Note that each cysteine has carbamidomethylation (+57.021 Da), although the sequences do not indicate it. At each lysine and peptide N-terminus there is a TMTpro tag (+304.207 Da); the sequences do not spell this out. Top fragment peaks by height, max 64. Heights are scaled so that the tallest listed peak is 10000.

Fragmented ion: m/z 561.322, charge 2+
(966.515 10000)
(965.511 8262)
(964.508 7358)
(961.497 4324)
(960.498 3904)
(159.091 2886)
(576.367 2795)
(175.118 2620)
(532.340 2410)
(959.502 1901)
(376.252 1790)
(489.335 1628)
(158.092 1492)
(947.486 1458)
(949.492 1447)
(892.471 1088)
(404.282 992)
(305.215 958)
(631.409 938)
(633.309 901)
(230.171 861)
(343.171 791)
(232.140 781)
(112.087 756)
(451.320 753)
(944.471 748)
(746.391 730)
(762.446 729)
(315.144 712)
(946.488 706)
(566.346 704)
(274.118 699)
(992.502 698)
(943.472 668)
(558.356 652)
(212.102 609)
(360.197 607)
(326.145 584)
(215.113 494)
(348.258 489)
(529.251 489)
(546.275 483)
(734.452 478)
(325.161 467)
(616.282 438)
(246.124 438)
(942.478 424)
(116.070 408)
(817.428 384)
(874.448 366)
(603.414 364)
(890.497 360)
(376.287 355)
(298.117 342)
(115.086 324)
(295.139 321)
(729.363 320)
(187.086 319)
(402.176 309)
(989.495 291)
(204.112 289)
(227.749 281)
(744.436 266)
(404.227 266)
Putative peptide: AISWQGR
Certainty: 99%
Alternative assignments: none found
Modifications: only the fixed ones | Elemental formula: C44[13C]7H81N13[15N]2O13 | Monoisotopic mass: 1120.6314 Da | Cleavages seen: 6 of 6 | Protein: Lysine-specific demethylase 5C (KDM5C, P41229) | Protein positions: 1285-1291
Labelled peaks: 175.118 (y1); 232.140 (y2); 360.197 (y3); 546.275 (y4); 633.309 (y5); 746.391 (y6); 376.252 (b1); 489.335 (b2); 576.367 (b3); 762.446 (b4); 890.497 (b5); 158.092 (y1-NH3); 215.113 (y2-NH3); 343.171 (y3-NH3); 529.251 (y4-NH3); 616.282 (y5-NH3); 729.363 (y6-NH3); 558.356 (b3-H2O); 744.436 (b4-H2O); 348.258 (a1); 734.452 (a4); 402.176 (int SWQ); 112.087 (imm(R-NH3)); 159.091 (imm(W)); 305.215 (whole tag)

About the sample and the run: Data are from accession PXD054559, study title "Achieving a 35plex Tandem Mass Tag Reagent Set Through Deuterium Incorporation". Material from Homo sapiens was analysed. The enzyme used for digestion was trypsin. For these spectra the fragmentation method was HCD.